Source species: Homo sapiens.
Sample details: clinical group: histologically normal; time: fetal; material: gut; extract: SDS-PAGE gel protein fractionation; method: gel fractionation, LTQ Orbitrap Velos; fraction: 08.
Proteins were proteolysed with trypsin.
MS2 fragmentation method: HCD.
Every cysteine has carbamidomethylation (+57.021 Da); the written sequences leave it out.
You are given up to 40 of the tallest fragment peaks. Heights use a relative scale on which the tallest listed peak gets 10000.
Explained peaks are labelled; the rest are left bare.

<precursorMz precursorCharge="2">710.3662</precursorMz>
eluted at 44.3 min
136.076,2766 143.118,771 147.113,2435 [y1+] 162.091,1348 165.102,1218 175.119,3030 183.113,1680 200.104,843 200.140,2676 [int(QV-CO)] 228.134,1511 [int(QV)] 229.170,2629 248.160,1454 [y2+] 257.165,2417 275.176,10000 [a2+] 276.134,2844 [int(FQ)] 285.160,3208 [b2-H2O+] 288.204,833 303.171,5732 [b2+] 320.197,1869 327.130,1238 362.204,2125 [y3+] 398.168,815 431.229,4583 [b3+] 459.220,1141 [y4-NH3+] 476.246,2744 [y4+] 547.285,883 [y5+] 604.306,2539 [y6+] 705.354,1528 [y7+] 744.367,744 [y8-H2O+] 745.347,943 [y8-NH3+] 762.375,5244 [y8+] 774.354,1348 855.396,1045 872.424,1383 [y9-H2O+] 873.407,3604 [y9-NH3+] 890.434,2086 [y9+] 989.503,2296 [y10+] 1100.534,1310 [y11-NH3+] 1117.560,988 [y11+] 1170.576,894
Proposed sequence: (ac)-LFQVQGTGANNTK - 0.99
Mods: acetylation on the N-terminus | Molecular formula: C61H98N18O21 | Calculated mass: 1418.7154 Da | Precursor error: +1.7 ppm | Explained intensity: 72% | Bond coverage: 11 of 12 | Protein match: Villin-1 (VIL1, P09327) | Species: Homo sapiens | Precursor neutral mass: 1418.718 Da | Stretches of unproven order: L1-F2